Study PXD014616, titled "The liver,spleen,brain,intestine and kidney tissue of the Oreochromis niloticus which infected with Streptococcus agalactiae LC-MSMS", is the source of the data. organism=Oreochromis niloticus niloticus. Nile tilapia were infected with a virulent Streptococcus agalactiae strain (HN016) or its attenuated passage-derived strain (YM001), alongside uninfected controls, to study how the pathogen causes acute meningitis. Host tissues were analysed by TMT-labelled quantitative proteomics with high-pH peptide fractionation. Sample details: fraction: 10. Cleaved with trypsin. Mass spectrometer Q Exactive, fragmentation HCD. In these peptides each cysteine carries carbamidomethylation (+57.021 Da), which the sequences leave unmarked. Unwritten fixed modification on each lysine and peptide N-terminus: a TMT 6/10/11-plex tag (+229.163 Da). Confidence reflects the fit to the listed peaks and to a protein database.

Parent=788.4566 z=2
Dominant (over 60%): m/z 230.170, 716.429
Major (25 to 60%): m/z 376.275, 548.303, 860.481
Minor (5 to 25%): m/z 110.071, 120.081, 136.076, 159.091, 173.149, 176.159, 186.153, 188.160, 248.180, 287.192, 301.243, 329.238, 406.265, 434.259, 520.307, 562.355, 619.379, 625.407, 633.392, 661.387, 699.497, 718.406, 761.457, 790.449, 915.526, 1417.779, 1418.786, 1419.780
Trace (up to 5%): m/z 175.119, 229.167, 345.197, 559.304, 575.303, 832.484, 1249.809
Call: GFNIGAAPGWK (99%)
Mods: only the fixed ones | Chemical formula: C69[13C]8H116N16[15N]2O17 | Calculated monoisotopic mass: 1574.8975 Da | Error: +0.7 ppm | Intensity explained: 70% | Bonds covered: 9 of 10 | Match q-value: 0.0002 | Species: Oreochromis niloticus | Order taken from the database: none
Annotation:
m/z 120.081: F immonium
m/z 159.091: W immonium
m/z 230.170: whole tag
m/z 287.192: b(1)+
m/z 376.275: y(1)+
m/z 406.265: a(2)+
m/z 434.259: b(2)+
m/z 520.307: a(3)+
m/z 548.303: b(3)+
m/z 562.355: y(2)+
m/z 619.379: y(3)+
m/z 633.392: a(4)+
m/z 661.387: b(4)+
m/z 716.429: y(4)+
m/z 718.406: b(5)+
m/z 832.484: a(7)+
m/z 860.481: b(7)+
m/z 915.526: y(7)+